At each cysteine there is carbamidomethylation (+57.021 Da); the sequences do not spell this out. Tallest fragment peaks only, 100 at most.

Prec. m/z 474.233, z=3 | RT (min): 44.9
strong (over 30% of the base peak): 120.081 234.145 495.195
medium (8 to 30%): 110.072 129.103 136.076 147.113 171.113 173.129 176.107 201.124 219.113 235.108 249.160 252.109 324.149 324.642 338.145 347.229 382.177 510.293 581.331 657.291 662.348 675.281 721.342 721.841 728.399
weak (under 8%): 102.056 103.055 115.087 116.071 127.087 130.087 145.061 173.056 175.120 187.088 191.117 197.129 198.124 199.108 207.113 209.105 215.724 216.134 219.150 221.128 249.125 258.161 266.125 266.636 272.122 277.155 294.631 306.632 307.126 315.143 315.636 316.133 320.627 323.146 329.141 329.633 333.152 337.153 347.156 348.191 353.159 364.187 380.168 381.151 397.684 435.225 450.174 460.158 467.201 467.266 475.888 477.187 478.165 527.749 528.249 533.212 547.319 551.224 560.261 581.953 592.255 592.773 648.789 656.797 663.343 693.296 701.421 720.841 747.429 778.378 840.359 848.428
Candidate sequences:
  DGAHNPTFAYISK - 0.99
Formula: C64H93N17O20 | Calculated monoisotopic mass: 1419.6783 Da | Share of listed intensity explained: 70% | From protein: TCTP domain-containing protein (Esi_0134_0028, D7FJI8) | Position in protein: 158-170 | Species: Ectocarpus siliculosus | Residues the ladder does not order: D1-G2, A3-H4, P6-T7
Peak assignments: 120.081 -> imm(F), 234.145 -> y2+, 495.195 -> b5+, 136.076 -> imm(Y), 129.103 -> y1-H2O+, 728.399 -> y6+, 581.331 -> y5+, 173.129 -> int(IS-CO), 347.229 -> y3+, 510.293 -> y4+, 382.177 -> int(FAY), 147.113 -> y1+, 110.072 -> imm(H), 171.113 -> int(PT-CO), 675.281 -> b7-H2O+, 252.109 -> int(HN), 219.113 -> int(FA), 338.145 -> b7-H2O++, 201.124 -> int(IS), 235.108 -> int(AY), 249.160 -> int(YI-CO), 216.134 -> y2-H2O+, 381.151 -> b4+, 130.087 -> y1-NH3+, 380.168 -> int(GAHN), 478.165 -> b5-NH3+, 173.056 -> b2+, 207.113 -> int(AY-CO), 693.296 -> b7+, 221.128 -> int(TF-CO), 145.061 -> a2+, 467.201 -> a5+, 191.117 -> int(FA-CO), 209.105 -> int(AH), 435.225 -> int(AYIS), 347.156 -> b7++, 277.155 -> int(YI), 353.159 -> a4+, 477.187 -> b5-H2O+, 364.187 -> int(YIS), 323.146 -> int(AHN), 199.108 -> int(PT), 348.191 -> int(AYI), 840.359 -> b8+, 249.125 -> int(TF), 266.125 -> int(GAH)

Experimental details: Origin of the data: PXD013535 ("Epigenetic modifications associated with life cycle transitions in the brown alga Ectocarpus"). The analysed material came from Ectocarpus siliculosus. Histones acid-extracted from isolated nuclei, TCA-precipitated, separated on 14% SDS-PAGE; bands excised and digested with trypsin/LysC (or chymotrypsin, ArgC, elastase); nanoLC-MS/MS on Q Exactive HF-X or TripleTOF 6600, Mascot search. The proteins had been digested by trypsin. Fragment spectra were generated by HCD and measured on Q Exactive HF-X.